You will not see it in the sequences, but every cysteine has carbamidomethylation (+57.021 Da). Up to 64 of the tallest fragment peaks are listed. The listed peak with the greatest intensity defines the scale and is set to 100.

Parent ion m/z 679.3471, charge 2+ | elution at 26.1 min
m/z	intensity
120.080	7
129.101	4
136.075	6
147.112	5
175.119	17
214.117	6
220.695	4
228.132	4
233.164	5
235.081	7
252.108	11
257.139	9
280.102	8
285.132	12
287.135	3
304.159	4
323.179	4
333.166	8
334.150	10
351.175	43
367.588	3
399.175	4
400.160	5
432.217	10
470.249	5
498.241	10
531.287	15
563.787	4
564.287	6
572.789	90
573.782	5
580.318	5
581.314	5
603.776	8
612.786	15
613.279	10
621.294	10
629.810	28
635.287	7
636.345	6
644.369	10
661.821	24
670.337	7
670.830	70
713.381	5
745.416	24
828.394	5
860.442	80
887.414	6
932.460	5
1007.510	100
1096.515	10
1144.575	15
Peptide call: VNHFDTIVQER [confident]
Mods: none | Calculated mass: 1356.6786 Da | Error: +0.8 ppm | Intensity explained: 80% | Backbone bonds with an ion: 10 of 10 | Neutral mass: 1356.680 Da | Order taken from the database: none
Explained peaks:
- imm. F, 120.080
- y1, 175.119
- b2, 214.117
- int. VQ, 228.132
- int. NH, 252.108
- int. HF-CO, 257.139
- int. HF, 285.132
- y2-NH3, 287.135
- y2, 304.159
- a3, 323.179
- b3-H2O, 333.166
- b3-NH3, 334.150
- b3, 351.175
- int. NHF, 399.175
- int. HFD, 400.160
- y3, 432.217
- a4, 470.249
- b4, 498.241
- y4, 531.287
- y9-H2O^2, 563.787
- y9-H2O^2 13C, 564.287
- y9^2, 572.789
- y10-NH3^2, 621.294
- y10^2, 629.810
- y5, 644.369
- parent-H2O^2, 670.337
- parent-NH3^2, 670.830
- y6, 745.416
- y7, 860.442
- y8, 1007.510
- y9, 1144.575

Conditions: The sample was prepared from Caenorhabditis elegans. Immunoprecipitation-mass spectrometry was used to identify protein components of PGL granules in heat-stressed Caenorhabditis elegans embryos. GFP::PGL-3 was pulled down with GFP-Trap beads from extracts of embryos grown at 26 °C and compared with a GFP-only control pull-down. Digestion: trypsin. Acquisition: HCD on Orbitrap Exploris 480.